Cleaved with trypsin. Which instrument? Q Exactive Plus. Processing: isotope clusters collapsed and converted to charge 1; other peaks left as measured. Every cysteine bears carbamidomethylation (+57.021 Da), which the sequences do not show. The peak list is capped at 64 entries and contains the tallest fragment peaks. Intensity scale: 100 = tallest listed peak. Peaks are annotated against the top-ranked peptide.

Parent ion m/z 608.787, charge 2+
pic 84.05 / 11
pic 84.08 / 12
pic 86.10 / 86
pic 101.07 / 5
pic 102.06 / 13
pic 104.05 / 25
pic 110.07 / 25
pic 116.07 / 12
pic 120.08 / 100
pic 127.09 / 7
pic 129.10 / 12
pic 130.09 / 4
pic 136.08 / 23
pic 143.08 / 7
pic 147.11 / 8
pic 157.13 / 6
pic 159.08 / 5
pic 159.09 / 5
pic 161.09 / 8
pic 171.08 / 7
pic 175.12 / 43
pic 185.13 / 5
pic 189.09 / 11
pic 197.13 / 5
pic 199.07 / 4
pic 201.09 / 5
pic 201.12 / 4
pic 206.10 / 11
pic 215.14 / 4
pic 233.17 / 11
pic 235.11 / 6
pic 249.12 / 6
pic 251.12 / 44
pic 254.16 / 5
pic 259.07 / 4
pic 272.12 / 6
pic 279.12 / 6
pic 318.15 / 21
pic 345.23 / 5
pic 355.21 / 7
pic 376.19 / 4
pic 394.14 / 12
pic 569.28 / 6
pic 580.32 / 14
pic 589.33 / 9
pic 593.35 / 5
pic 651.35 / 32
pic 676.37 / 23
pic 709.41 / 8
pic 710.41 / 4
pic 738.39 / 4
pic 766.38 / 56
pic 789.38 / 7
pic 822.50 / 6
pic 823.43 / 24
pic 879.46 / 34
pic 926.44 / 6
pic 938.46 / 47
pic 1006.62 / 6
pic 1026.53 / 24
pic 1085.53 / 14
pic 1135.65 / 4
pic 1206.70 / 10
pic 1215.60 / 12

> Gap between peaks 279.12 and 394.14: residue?
The distance between the peaks is 115.02, which fits the residue mass of aspartate (D), 115.03.

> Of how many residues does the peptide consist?
Residue count: 10.

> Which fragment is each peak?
{"y1": 175.12, "y5": 589.33, "y6": 676.37, "y7": 823.43, "y8": 938.46, "y9": 1085.53, "b2": 279.12, "b3": 394.14, "a2": 251.12, "imm M": 104.05, "imm F": 120.08}

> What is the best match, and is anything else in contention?
MFDFSTVVDR 99%